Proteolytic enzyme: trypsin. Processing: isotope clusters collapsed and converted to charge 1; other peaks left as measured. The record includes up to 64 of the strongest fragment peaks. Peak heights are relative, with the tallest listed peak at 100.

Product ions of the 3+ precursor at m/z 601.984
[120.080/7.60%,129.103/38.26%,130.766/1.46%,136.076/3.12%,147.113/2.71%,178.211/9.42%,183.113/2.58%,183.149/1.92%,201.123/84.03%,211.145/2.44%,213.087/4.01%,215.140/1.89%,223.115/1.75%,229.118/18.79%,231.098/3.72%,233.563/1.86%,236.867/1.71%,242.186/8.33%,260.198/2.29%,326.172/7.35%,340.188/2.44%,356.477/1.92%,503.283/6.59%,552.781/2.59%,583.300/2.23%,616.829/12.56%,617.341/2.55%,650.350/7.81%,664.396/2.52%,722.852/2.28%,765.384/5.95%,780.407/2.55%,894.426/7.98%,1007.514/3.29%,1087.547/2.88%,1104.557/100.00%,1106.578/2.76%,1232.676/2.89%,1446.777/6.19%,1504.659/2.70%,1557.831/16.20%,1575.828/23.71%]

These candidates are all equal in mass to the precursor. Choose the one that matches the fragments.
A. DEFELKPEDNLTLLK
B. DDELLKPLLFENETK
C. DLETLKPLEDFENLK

(C)

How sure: 0.99
Peak annotations:
Imm-F	120.080
y1-H2O	129.103
y1	147.113
int. PL-CO	183.149
a2	201.123
int. PL	211.145
int. ET-H2O	213.087
int. TL	215.140
b2	229.118
int. ET	231.098
y2-H2O	242.186
y2	260.198
int. PLE	340.188
y4	503.283
y9^2+	552.781
y10^2+	616.829
y5	650.350
y6	765.384
b7-NH3	780.407
y7	894.426
y8	1007.514
y9-NH3	1087.547
y9	1104.557
y12	1446.777
y13-H2O	1557.831
y13	1575.828